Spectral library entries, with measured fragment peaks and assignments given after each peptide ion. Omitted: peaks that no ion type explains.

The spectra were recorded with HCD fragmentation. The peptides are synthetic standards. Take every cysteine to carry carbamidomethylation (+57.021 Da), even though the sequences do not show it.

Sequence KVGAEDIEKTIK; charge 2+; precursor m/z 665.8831
129.102 999 y(1)-H2O
130.087 80 y(1)-NH3
147.113 190 y(1)
210.160 59 b(2)-H2O
228.170 102 b(2)
260.197 149 y(2)
361.245 105 y(3)
489.340 131 y(4)
527.282 164 b(10)-H2O^2
536.289 123 b(10)^2
552.301 145 y(10)^2
583.826 58 b(11)-H2O^2
592.830 74 b(11)^2
601.838 156 y(11)^2
618.384 66 y(5)
656.884 163 precursor-H2O^2
713.382 82 b(7)
731.466 131 y(6)
846.493 112 y(7)
970.523 138 b(9)
975.534 144 y(8)
1071.575 58 b(10)
1103.595 678 y(10)
1184.662 87 b(11)
1202.665 269 y(11)
Match confidence: confident

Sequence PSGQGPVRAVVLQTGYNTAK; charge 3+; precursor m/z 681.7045
101.070 159 immonium Q
129.102 999 y(1)-H2O
130.087 435 y(1)-NH3
136.076 656 immonium Y
147.113 756 y(1)
155.081 134 int. GP
157.097 919 a(2)
185.092 622 b(2)
198.087 178 int. NT-H2O
201.122 136 y(2)-NH3
216.098 257 int. NT
218.150 579 y(2)
224.102 259 b(3)-H2O
242.113 200 b(3)
242.149 208 int. LQ
278.113 155 int. YN
319.198 512 y(3)
370.172 194 b(4)
390.211 207 b(8)^2
416.214 170 y(4)-NH3
425.730 595 b(9)^2
433.241 488 y(4)
436.182 200 int. TGYN
475.265 560 b(10)^2
524.797 230 b(11)^2
596.305 222 y(5)
653.328 459 y(6)
754.376 719 y(7)
837.469 324 y(16)^2
850.447 167 b(9)
882.435 237 y(8)
921.532 284 a(10)
930.005 414 y(18)^2
949.524 310 b(10)
964.522 145 y(19)-H2O^2
965.015 250 y(19)-NH3^2
973.528 611 y(19)^2
995.514 289 y(9)
1048.593 289 b(11)
1094.593 137 y(10)
1095.592 144 y(10) M+1
1133.678 164 a(12)
1161.667 195 b(12)
1193.663 148 y(11)
Match confidence: confident

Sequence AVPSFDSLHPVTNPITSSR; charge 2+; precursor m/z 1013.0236
110.071 37 immonium H
143.118 42 a(2)
175.119 29 y(1)
185.092 32 int. PS
235.118 18 int. HP
332.159 19 y(3)-NH3
338.182 25 int. SLH
349.184 23 y(3)
447.188 154 int. PSFD
450.232 37 y(4)
534.218 50 int. PSFDS
536.294 18 y(10)^2
595.817 48 y(11)-H2O^2
604.823 64 y(11)^2
647.305 43 int. PSFDSL
660.367 110 y(6)
704.879 44 y(13)^2
774.412 56 y(7)
799.396 22 b(8)-H2O
817.408 34 b(8)
835.931 25 y(15)^2
836.432 28 y(15)^2 M+1
875.459 76 y(8)
879.443 18 y(16)^2
918.969 38 y(17)-H2O^2
919.465 90 y(17)-NH3^2
926.473 67 a(9)
927.971 502 y(17)^2
954.468 126 b(9)
974.527 43 y(9)
977.508 22 y(18)^2
1004.022 20 precursor-H2O^2
1004.520 42 precursor-NH3^2
1053.561 28 y(10)-H2O
1054.567 33 y(10)-H2O M+1
1071.578 999 y(10)
1208.635 254 y(11)
1321.716 33 y(12)
1408.740 41 y(13)
1523.783 42 y(14)
1854.953 24 y(17)
Match confidence: confident